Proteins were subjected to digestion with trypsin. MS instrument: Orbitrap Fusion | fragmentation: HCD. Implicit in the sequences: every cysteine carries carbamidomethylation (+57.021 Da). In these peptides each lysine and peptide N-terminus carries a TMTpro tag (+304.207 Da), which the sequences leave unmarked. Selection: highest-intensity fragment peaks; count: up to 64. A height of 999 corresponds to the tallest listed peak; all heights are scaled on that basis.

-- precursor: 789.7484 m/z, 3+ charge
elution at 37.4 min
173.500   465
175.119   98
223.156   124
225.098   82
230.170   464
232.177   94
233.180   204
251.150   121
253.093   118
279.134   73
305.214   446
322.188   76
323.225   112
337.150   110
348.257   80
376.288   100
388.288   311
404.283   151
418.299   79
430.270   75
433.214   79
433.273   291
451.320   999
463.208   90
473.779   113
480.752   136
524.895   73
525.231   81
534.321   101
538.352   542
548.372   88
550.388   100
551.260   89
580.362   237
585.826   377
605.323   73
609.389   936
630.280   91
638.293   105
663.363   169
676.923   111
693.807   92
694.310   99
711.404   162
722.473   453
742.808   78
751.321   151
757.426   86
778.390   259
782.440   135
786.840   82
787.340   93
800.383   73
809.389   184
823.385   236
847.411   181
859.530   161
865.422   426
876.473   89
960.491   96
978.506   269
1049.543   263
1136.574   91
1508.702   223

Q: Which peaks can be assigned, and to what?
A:
- y1, 451.32
- y2, 538.35
- y3, 609.39
- y4, 722.47
- y5, 859.53
- y5++, 430.27
- b1, 433.27
- b2, 534.32
- b3, 663.36
- b4, 778.39
- b5, 865.42
- b6, 978.51
- b7, 1049.54
- b8, 1136.57
- b11, 1508.70
- b12++, 823.39
- b5-H2O, 847.41
- b6-H2O, 960.49
- int. HL-CO, 223.16
- int. DH-CO, 225.10
- int. HL, 251.15
- int. DH, 253.09
- int. HLA, 322.19
- intact tag, 305.21

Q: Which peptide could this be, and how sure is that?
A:
  QTEDSLASEQDHLASK, 99%

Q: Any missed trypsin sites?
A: None were missed.

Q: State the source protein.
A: Kinectin 1 (Ktn1, A0A8I6A4W2), residues 620 to 635.

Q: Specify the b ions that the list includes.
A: b1, b2, b3, b4, b5, b6, b7, b8, b11 and b12.

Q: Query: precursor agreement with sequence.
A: From the calculated m/z, 789.7476, an error of +1.0 ppm follows.